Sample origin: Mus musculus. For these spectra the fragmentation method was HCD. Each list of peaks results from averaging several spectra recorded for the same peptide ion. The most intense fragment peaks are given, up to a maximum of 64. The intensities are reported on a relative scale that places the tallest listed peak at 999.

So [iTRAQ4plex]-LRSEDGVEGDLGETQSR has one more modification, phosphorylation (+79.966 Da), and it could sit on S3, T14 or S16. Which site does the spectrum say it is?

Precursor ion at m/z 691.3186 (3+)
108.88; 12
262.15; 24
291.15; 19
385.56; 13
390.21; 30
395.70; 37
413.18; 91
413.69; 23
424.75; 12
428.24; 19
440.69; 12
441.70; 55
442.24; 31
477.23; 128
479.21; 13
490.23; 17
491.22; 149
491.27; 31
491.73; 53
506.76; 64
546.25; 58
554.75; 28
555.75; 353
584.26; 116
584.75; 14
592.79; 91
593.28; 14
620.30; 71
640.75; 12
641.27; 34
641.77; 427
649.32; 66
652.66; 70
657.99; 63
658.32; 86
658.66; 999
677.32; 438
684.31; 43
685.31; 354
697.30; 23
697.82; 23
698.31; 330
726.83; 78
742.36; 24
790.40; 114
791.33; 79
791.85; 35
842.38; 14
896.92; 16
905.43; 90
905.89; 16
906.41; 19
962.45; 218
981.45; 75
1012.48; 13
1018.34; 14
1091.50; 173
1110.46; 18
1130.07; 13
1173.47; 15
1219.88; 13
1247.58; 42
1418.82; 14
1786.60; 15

The modification sits at S3, so the peptide is [iTRAQ4plex]-LRS[Phospho]EDGVEGDLGETQSR. The signal assigned to b8^2+ at 555.75, b10^2+ at 641.77 and y6 at 677.32 is compatible with S3 and not with T14. The assignment to S3 agrees with b8^2+ at 555.75, b10^2+ at 641.77 and y6 at 677.32, while the assignment to S16 does not.

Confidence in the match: confident
Fragment matches: 262.15 = y2; 390.21 = y3; 620.30 = y5; 677.32 = y6; 790.40 = y7; 395.70 = y7^2+; 905.43 = y8; 962.45 = y9; 1091.50 = y10; 546.25 = y10^2+; 1247.58 = y12; 291.15 = b3^2+; 413.18 = b5^2+; 441.70 = b6^2+; 981.45 = b7; 555.75 = b8^2+; 584.26 = b9^2+; 641.77 = b10^2+; 698.31 = b11^2+; 726.83 = b12^2+; 442.24 = b7-H3PO4^2+; 506.76 = b8-H3PO4^2+; 592.79 = b10-H3PO4^2+; 649.32 = b11-H3PO4^2+; 742.36 = b13-H3PO4^2+; 658.66 = prec-H3PO4^3+; 685.31 = prec-H2O^3+; 413.69 = b5^2+ M+1; 593.28 = b10-H3PO4^2+ M+1